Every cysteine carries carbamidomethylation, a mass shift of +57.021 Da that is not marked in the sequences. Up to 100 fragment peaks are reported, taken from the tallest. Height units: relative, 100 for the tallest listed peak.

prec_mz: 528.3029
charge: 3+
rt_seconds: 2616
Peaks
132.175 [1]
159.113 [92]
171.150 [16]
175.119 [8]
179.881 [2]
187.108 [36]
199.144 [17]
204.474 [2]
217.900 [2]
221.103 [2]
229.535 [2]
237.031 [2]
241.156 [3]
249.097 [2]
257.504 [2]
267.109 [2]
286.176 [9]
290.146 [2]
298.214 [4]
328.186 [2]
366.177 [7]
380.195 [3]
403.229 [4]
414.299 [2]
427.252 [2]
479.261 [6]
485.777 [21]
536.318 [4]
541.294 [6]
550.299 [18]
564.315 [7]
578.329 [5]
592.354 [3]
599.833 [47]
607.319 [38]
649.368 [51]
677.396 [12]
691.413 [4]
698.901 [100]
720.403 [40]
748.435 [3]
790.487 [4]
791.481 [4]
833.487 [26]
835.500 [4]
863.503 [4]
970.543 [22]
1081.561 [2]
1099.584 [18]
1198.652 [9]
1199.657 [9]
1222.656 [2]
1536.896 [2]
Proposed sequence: SVVVVEHLLGFLDR
P(correct): 99%
Modified residues: none | Theoretical neutral mass: 1581.8879 Da | Error: -0.6 ppm | From protein: Arginine transport ATP-binding protein ArtM (artM, A0A0D8FQ33) | Residues: 185-198 | Organism: Ferrimicrobium acidiphilum | Neutral mass: 1581.887 Da | Residues the ladder does not order: none
Annotation:
| m/z | ion |
|---|---|
| 159.113 | a(2) |
| 171.150 | int(VV-CO) |
| 175.119 | y(1) |
| 187.108 | b(2) |
| 199.144 | int(VV) |
| 249.097 | int(EH-H2O) |
| 267.109 | int(EH) |
| 286.176 | b(3) |
| 290.146 | y(2) |
| 298.214 | int(VVV) |
| 328.186 | int(VVE) |
| 366.177 | int(VEH) |
| 380.195 | int(EHL) |
| 403.229 | y(3) |
| 427.252 | int(VVVE) |
| 479.261 | int(VEHL) |
| 485.777 | y(8)^2+ |
| 541.294 | y(9)-H2O^2+ |
| 550.299 | y(4) |
| 599.833 | y(10)^2+ |
| 607.319 | y(5) |
| 649.368 | y(11)^2+ |
| 698.901 | y(12)^2+ |
| 720.403 | y(6) |
| 748.435 | y(13)^2+ |
| 833.487 | y(7) |
| 835.500 | a(8) |
| 863.503 | b(8) |
| 970.543 | y(8) |
| 1099.584 | y(9) |
| 1198.652 | y(10) |
| 1199.657 | y(10) isotope |

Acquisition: Species of origin: Ferrimicrobium acidiphilum DSM 19497. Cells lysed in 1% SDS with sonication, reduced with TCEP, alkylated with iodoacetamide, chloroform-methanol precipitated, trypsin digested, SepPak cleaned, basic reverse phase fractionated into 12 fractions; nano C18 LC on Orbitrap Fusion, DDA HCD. The sample: strain: DSM 19497; material: cells. The proteins were cleaved with trypsin. Acquisition details: instrument Orbitrap Fusion, fragmentation HCD.